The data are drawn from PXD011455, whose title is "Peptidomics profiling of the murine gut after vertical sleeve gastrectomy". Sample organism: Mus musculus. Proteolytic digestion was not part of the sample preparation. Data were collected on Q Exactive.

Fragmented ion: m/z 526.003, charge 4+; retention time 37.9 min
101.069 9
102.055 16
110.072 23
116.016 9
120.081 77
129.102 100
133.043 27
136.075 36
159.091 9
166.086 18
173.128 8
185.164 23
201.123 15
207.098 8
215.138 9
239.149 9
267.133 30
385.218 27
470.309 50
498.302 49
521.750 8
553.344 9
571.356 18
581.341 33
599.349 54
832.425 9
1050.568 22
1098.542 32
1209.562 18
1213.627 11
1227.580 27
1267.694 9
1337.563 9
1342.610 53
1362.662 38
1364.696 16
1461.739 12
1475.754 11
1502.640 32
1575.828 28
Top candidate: VREITC[Carbamidomethyl]DEGC[Carbamidomethyl]QKMKVTF
How sure: near certain
Next best: n/a
Mods: carbamidomethylation on C6 and carbamidomethylation on C10; Chemical formula: C87H145N25O29S3; Calculated monoisotopic mass: 2099.9802 Da; Cleavages seen: 8 of 16; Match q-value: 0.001; Precursor neutral mass: 2099.983 Da; Order not fixed by the main ion series: V1-E3, G9-V15
Marked peaks:
101.069 9 unknown
102.055 16 immonium E
110.072 23 unknown
116.016 9 unknown
120.081 77 b2-NH3(2+)
129.102 100 unknown
133.043 27 immonium C(cam)
136.075 36 unknown
159.091 9 unknown
166.086 18 y1
173.128 8 internal VT-CO
185.164 23 unknown
201.123 15 internal VT
207.098 8 unknown
215.138 9 internal IT
239.149 9 b2-NH3
267.133 30 y2
385.218 27 b3
470.309 50 a4
498.302 49 b4
521.750 8 parent-NH3(4+)
553.344 9 unknown
571.356 18 a5
581.341 33 b5-H2O
599.349 54 b5
832.425 9 unknown
1050.568 22 unknown
1098.542 32 y9
1209.562 18 y10-H2O
1213.627 11 unknown
1227.580 27 y10
1267.694 9 unknown
1337.563 9 unknown
1342.610 53 y11
1362.662 38 unknown
1364.696 16 unknown
1461.739 12 unknown
1475.754 11 unknown
1502.640 32 y12
1575.828 28 unknown